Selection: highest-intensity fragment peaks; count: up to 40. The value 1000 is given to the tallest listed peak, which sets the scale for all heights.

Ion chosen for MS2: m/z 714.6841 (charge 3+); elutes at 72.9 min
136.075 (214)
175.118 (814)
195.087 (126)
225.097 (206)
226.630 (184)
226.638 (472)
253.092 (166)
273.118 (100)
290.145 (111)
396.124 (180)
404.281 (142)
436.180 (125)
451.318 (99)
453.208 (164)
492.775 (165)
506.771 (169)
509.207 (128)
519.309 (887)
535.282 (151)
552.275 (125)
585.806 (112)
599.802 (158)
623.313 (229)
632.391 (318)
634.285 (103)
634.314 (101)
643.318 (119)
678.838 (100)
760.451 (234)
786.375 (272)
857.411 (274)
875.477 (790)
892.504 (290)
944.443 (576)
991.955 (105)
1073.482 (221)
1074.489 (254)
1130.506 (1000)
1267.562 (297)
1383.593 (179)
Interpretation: [TMTpro]-VDLQDHGESAYAVYDR (secure)
Monoisotopic mass: 2141.0350 Da
Precursor error: -2.1 ppm
Share of listed intensity explained: 82%
Backbone bonds with an ion: 15 of 15
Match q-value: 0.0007
Protein: Tenascin (Tnc, Q80YX1)
Protein's organism: Mus musculus
Neutral mass: 2141.030 Da
Residues the ladder does not order: none
Fragment annotation: {"175.12": "y1", "290.15": "y2", "453.21": "y3", "552.28": "y4", "623.31": "y5", "786.38": "y6", "857.41": "y7", "944.44": "y8", "1073.48": "y9", "1130.51": "y10", "1267.56": "y11", "634.29": "y11^2+", "404.28": "b1", "519.31": "b2", "632.39": "b3", "760.45": "b4", "875.48": "b5", "506.77": "b6^2+", "535.28": "b7^2+", "599.80": "b8^2+", "643.32": "b9^2+", "678.84": "b10^2+", "273.12": "y2-NH3", "436.18": "y3-NH3", "634.31": "b9-H2O^2+", "195.09": "internal HG", "225.10": "internal DH-CO", "253.09": "internal DH", "136.08": "Y immonium", "1074.49": "y9 isotope"}

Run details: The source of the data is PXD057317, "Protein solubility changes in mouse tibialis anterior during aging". Organism: Mus musculus. Conditions of this sample: material: tibialis anterior muscle; fraction: 42. Proteins were cut into peptides with trypsin. MS2 spectra: HCD, acquired on Orbitrap Exploris 480.